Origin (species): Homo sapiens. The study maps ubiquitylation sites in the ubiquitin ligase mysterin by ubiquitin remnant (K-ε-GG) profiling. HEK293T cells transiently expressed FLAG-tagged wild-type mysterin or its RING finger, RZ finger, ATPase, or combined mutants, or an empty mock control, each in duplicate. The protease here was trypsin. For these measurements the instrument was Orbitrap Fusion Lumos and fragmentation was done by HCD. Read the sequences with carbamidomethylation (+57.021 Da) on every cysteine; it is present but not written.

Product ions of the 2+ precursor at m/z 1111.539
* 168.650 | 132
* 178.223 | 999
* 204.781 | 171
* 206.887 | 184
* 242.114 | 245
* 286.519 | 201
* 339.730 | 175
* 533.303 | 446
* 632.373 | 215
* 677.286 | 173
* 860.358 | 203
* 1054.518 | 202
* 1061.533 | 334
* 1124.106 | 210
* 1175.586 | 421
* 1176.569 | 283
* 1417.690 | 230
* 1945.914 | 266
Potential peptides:
  TSALSDETK(gg)NNWEVSALSR - 90%
PTMs: a diglycine remnant of ubiquitin on K9
Elemental formula: C92H148N28O36
Share of listed intensity explained: 42%
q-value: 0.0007
Protein's organism: Homo sapiens
Measured neutral mass: 2221.063 Da
Fragment annotation: 533.30 is y5; 632.37 is y6; 1061.53 is y9; 1175.59 is y10; 1417.69 is y11; 1945.91 is y16-17; 242.11 is b3-18